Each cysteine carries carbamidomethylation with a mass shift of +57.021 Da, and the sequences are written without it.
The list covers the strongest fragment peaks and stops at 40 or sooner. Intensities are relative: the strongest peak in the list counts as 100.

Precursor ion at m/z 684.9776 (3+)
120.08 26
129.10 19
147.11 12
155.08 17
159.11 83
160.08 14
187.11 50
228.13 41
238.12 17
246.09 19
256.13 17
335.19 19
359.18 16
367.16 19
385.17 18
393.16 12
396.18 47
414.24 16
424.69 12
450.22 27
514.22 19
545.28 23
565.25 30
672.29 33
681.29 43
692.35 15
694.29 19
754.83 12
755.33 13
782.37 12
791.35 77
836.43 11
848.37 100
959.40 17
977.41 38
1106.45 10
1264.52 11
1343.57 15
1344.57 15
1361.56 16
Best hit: SVLNMFPGTEEGPEDDSTK 0.99
Mods: none
Theoretical neutral mass: 2051.8994 Da
Share of listed intensity explained: 93%
From protein: U6 snRNA phosphodiesterase 1 (USB1, Q9BQ65)
Protein positions: 48-66
Taxon: Homo sapiens
Neutral mass: 2051.911 Da
Order not shown by the fragments: S1-V2, L3-N4, G8-T9, S17-T18
Assigned peaks: imm. F 120.08, y_1-18 129.10, y_1 147.11, internal PG 155.08, a_2 159.11, b_2 187.11, internal LN 228.13, internal PGT-18 238.12, internal NM 246.09, internal PGT 256.13, y_3 335.19, internal LNM 359.18, internal PGTE 385.17, internal NMF 393.16, y_7(2+) 396.18, b_4 414.24, y_8(2+) 424.69, y_4 450.22, b_5 545.28, y_5 565.25, y_13-18(2+) 672.29, y_13(2+) 681.29, b_6 692.35, y_6 694.29, y_14(2+) 754.83, y_14(2+) 13C 755.33, y_7 791.35, y_8 848.37, y_9-18 959.40, y_9 977.41, y_10 1106.45, y_12 1264.52, y_13-18 1343.57, y_13-18 13C 1344.57, y_13 1361.56

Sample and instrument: The analysed material came from Homo sapiens. MS2 fragmentation method: HCD.